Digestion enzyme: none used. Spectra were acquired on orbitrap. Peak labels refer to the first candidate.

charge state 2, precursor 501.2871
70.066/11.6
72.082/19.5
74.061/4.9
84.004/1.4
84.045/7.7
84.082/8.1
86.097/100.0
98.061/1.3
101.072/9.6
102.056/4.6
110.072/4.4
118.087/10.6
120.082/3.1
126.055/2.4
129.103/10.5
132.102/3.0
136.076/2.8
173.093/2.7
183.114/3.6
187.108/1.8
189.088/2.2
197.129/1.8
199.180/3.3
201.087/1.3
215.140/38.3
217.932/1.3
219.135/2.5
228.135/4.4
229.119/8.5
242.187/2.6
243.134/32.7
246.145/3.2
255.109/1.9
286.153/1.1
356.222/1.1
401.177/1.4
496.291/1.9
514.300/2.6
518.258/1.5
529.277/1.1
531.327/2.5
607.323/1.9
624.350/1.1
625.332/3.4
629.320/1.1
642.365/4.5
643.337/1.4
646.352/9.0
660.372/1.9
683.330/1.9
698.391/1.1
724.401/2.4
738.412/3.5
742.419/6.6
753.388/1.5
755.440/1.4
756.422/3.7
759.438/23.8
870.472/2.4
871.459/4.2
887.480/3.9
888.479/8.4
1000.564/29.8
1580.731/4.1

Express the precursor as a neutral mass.
Computed: 1000.560 Da. Method: (m/z − 1.00728) × 2.

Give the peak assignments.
{"118.087": "y1", "246.145": "y2", "518.258": "y5", "646.352": "y6", "759.438": "y7", "888.479": "y8", "243.134": "b2", "356.222": "b3", "756.422": "b7", "228.135": "y2-H2O", "229.119": "y2-NH3", "870.472": "y8-H2O", "871.459": "y8-NH3", "738.412": "b7-H2O", "215.140": "a2", "242.187": "int LK", "401.177": "int NGTQ", "72.082": "imm. V", "74.061": "imm. T", "84.045": "imm. E-H2O", "84.082": "imm. K-NH3", "86.097": "imm. L/I", "101.072": "imm. Q", "102.056": "imm. E"}

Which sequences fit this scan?
IELKNGTQV
Confidence: very strong, 99%

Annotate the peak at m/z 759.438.
Peak m/z 759.438 -> y7: the last 7 residues (LKNGTQV), charge 1+.

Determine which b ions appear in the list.
b2, b3 and b7.

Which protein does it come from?
Small nuclear ribonucleoprotein Sm D1 (SNRPD1, P62314), residues 17 to 25.